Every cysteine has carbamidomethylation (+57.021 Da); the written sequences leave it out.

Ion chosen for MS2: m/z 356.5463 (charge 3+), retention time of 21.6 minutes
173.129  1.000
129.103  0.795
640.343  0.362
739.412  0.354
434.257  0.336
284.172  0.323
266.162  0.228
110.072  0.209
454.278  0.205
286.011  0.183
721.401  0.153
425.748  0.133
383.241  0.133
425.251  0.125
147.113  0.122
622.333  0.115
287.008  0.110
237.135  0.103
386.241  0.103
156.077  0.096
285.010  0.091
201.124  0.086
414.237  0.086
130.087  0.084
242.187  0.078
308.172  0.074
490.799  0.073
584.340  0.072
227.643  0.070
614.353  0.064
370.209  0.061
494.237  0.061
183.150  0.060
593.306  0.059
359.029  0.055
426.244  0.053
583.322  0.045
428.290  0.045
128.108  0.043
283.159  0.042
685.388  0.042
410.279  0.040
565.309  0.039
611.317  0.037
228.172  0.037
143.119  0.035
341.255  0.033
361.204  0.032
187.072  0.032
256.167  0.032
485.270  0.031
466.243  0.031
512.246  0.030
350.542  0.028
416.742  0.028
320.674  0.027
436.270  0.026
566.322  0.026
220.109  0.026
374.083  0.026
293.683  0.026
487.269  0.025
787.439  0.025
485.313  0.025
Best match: SLKVGEAVHK 0.99
Modifications: none
Molecular formula: C47H82N14O14
Backbone bonds with an ion: 9 of 9
Protein match: Serpin A12 (SERPINA12, Q8IW75)
Observed mass: 1066.617 Da
Residues the ladder does not order: none
Peak identities: 147.113 is y1+ +K | 284.172 is y2+ +H | 383.241 is y3+ +V | 454.278 is y4+ +A | 227.643 is y4++ | 583.322 is y5+ +E | 640.343 is y6+ +G | 320.674 is y6++ | 739.412 is y7+ +V | 370.209 is y7++ | 434.257 is y8++ +K | 490.799 is y9++ +L | 201.124 is b2+ +SL | 428.290 is b4+ +KV | 485.313 is b5+ +G | 614.353 is b6+ +E | 685.388 is b7+ +A | 129.103 is y1-H2O+ | 130.087 is y1-NH3+ | 266.162 is y2-H2O+ | 436.270 is y4-H2O+ | 565.309 is y5-H2O+ | 283.159 is y5-H2O++ | 622.333 is y6-H2O+ | 721.401 is y7-H2O+ | 361.204 is y7-H2O++ | 425.251 is y8-H2O++ | 425.748 is y8-NH3++ | 410.279 is b4-H2O+ | 173.129 is a2+ | 350.542 is precursor-H2O+++ | 187.072 is internal-GE | 228.172 is internal-KV | 237.135 is internal-VH | 242.187 is internal-LK | 308.172 is internal-AVH | 341.255 is internal-LKV | 414.237 is internal-KVGE | 110.072 is H immonium

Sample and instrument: In terms of species, the sample is from Homo sapiens. Proteolysis: trypsin. The spectra were recorded with HCD fragmentation.